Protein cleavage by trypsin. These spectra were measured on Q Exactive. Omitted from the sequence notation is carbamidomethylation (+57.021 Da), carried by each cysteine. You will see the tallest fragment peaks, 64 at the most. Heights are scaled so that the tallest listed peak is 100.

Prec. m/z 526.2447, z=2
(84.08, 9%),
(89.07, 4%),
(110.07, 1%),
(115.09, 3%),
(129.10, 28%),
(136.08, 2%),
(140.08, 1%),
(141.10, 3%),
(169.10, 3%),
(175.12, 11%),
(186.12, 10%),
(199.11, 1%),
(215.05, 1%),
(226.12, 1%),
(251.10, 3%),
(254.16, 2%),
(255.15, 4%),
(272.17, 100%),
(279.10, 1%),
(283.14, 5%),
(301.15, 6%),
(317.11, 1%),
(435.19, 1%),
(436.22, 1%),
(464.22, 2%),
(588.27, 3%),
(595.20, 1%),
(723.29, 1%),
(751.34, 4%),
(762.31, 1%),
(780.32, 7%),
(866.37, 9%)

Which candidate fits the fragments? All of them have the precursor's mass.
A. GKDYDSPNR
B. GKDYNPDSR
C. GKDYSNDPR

C.

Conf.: 99%
Peaks accounted for: {"K-NH3 immonium": 84.08, "Y immonium": 136.08, "b2-NH3": 169.10, "y1": 175.12, "b2": 186.12, "int(YS)": 251.10, "y2-H2O": 254.16, "y2-NH3": 255.15, "y2": 272.17, "int(DY)": 279.10, "b3-H2O": 283.14, "b3": 301.15, "int(SND)": 317.11, "a4": 436.22, "b4": 464.22, "y5": 588.27, "y6": 751.34, "b7-H2O": 762.31, "b7": 780.32, "y7": 866.37}